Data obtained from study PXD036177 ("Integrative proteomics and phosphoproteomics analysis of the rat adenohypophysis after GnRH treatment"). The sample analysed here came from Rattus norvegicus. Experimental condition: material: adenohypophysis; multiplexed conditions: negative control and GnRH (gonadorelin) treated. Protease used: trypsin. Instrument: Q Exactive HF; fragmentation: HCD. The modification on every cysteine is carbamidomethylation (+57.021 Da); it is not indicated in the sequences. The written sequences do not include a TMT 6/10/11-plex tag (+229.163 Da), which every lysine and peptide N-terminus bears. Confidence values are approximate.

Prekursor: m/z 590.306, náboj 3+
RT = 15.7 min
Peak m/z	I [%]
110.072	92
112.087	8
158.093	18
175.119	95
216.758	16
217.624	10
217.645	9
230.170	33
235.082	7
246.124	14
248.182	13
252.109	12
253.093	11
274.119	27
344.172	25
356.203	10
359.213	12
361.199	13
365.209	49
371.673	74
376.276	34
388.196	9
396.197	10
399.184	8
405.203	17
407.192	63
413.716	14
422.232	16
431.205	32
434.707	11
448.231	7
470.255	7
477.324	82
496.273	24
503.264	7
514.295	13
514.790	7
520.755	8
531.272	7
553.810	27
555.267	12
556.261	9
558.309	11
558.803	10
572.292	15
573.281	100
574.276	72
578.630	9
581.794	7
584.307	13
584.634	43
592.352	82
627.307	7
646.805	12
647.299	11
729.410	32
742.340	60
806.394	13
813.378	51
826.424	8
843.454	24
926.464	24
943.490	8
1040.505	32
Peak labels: 376.276 [y1 +K], 477.324 [y2 +T], 592.352 [y3 +D], 729.410 [y4 +H], 365.209 [y4^2], 843.454 [y5 +N], 422.232 [y5^2], 514.295 [y7^2 +AI], 359.213 [b1 +E], 496.273 [b2 +H], 627.307 [b3 +M], 742.340 [b4 +D], 371.673 [b4^2], 813.378 [b5 +A], 407.192 [b5^2], 926.464 [b6 +I], 1040.505 [b7 +N], 520.755 [b7^2], 646.805 [b9^2 +HD], 356.203 [y4-H2O^2], 826.424 [y5-NH3], 413.716 [y5-NH3^2], 470.255 [y6-NH3^2], 584.307 [prec-H2O^3], 584.634 [prec-NH3^3], 252.109 [NH internal], 253.093 [HD internal], 110.072 [imm H], 230.170 [tag ion]
Candidate: EHMDAINHDTK
Probability: 0.99
Elemental formula: C69[13C]8H123N19[15N]2O24S
Calculated mass: 1767.8980 Da
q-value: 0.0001
Protein match: Structural maintenance of chromosomes protein 3 (Smc3, P97690)
Protein's organism: Rattus norvegicus
Measured neutral mass: 1767.896 Da